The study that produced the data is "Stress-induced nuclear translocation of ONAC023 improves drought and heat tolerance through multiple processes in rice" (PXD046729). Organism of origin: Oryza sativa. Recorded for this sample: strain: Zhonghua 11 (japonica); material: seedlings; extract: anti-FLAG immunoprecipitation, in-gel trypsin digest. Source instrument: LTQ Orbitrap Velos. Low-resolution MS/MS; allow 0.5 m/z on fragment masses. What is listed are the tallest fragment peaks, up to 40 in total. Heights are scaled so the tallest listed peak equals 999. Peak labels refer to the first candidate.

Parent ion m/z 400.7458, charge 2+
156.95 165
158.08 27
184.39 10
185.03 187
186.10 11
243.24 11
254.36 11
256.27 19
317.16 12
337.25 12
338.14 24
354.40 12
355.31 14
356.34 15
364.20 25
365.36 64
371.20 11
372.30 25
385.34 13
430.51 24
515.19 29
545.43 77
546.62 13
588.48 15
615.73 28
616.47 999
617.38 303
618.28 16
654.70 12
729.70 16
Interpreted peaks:
156.95	a2
185.03	b2
365.36	y6^2
430.51	y3
545.43	y4
546.62	y4+i
616.47	y5
617.38	y5+i
Peptide candidates:
1) ALADK[Acetyl]LK, 95%
PTMs: acetylation on K5 | Molecular formula: C36H65N9O11 | Calculated monoisotopic mass: 799.4804 Da | Precursor error: -4.1 ppm | Bond coverage: 4 of 6 | Measured neutral mass: 799.477 Da